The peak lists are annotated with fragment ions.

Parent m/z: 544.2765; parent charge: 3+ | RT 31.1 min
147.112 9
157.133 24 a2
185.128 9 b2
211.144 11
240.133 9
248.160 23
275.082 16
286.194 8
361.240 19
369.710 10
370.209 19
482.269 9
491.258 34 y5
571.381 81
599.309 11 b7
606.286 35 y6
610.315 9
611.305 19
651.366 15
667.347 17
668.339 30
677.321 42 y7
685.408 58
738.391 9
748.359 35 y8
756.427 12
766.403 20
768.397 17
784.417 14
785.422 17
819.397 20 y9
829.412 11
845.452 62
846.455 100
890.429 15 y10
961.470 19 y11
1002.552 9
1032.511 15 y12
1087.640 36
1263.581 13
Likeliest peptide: AISAANAAAAAAADGTTGR [99%]
Modifications: none
Formula: C65H111N23O26
Theoretical neutral mass: 1629.8071 Da
Mass error: +0.4 ppm
Share of listed intensity explained: 28%
Cleavages seen: 9 of 18
Precursor neutral mass: 1629.808 Da
Stretches of unproven order: A1-I2, S3-A7, G15-R19

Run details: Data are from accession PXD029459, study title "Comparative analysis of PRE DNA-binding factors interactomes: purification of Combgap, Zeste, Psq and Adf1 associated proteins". This one is from Drosophila melanogaster. Affinity purification coupled to mass spectrometry was used to identify proteins associated with four Polycomb Response Element DNA-binding factors (Combgap, Psq, Zeste and Adf1) in Drosophila. Nuclear extracts from S2 cells were immunoprecipitated with polyclonal antibodies against each factor or with non-immune rabbit IgG as a control, each in triplicate. The sample: strain: S2 cells; material: nuclear extract; extract: immunoprecipitation eluate. Proteins were cut into peptides with trypsin. MS instrument: Orbitrap Fusion Lumos.